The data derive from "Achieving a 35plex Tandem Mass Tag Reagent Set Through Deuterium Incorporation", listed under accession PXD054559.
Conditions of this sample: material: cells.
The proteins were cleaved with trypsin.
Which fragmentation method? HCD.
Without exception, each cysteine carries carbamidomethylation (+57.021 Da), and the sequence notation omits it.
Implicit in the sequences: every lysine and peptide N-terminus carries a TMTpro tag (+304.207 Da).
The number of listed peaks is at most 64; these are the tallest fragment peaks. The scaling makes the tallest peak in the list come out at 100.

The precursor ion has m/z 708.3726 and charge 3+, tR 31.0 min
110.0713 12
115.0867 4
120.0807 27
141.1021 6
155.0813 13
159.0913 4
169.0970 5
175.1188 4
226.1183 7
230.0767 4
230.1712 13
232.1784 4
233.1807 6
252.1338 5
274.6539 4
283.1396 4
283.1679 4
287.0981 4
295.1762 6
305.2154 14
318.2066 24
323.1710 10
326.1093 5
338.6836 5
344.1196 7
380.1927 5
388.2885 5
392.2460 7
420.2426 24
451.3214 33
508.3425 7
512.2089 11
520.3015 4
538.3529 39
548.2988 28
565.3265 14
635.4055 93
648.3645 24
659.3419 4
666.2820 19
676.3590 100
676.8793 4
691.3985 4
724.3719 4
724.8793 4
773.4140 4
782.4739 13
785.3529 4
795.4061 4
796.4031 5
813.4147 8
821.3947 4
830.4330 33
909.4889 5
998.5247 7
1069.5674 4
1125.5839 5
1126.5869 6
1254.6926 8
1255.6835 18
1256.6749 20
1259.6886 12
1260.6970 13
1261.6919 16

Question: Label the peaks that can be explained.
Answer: 451.3214 -> y(1) +K, 538.3529 -> y(2) +S, 635.4055 -> y(3) +P, 318.2066 -> y(3)^2+, 782.4739 -> y(4) +F, 1125.5839 -> y(9), 420.2426 -> b(1) +D, 548.2988 -> b(2) +Q, 676.3590 -> b(3) +Q, 773.4140 -> b(4) +P, 830.4330 -> b(5) +G, 998.5247 -> b(7) +PA, 813.4147 -> b(5)-NH3, 392.2460 -> a(1), 520.3015 -> a(2), 648.3645 -> a(3), 141.1021 -> PA-CO internal, 155.0813 -> PG internal, 169.0970 -> PA internal, 226.1183 -> QP internal, 230.0767 -> GGD internal, 252.1338 -> PGP internal, 283.1396 -> QPG internal, 287.0981 -> GGGD internal, 323.1710 -> PGPA internal, 380.1927 -> QPGP internal, 120.0807 -> F immonium, 305.2154 -> whole tag, 1126.5869 -> y(9) 13C

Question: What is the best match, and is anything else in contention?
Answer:
#1 DQQPGPAGGGGDFPSK, 0.99